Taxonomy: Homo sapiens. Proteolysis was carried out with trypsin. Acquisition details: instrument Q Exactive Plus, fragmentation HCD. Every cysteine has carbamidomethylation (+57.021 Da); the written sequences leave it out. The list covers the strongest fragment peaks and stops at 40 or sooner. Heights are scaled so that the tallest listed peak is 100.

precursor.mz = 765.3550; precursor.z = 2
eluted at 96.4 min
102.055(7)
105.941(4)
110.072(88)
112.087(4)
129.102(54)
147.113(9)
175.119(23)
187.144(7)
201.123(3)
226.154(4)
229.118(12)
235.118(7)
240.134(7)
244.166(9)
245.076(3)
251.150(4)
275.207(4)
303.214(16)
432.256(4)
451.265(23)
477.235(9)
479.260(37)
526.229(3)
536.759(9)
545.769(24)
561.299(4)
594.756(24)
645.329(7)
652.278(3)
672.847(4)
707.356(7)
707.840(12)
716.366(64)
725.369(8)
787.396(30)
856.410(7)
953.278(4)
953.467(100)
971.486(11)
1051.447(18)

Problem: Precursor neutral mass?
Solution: Neutral mass: 1528.695 Da; formula: (m/z − 1.00728) × 2.

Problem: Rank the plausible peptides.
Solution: {"DLLHPS[+79.9663]PEEEKR": "99%"}

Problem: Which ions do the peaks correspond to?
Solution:
y8-H3PO4+ 953.47
Imm-H 110.07
prec-H3PO4++ 716.37
b4+ 479.26
y6+ 787.40
y9++ 594.76
y9-H3PO4++ 545.77
a4+ 451.27
y1+ 175.12
y8+ 1051.45
y2+ 303.21
b2+ 229.12
y11++ 707.84
y8-H3PO4++ 477.24
b6-H3PO4+ 645.33
int HP 235.12
Imm-E 102.06
y7-H3PO4+ 856.41
y3+ 432.26
Imm-R-NH3 112.09
int LH 251.15
y4+ 561.30
a2+ 201.12
y8++ 526.23

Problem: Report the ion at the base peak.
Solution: m/z 953.467, ion y8-H3PO4+, the last 8 residues (PSPEEEKR), charge 1+ after loss of phosphoric acid.

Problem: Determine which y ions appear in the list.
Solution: y1, y2, y3, y4, y6, y8, y9 and y11.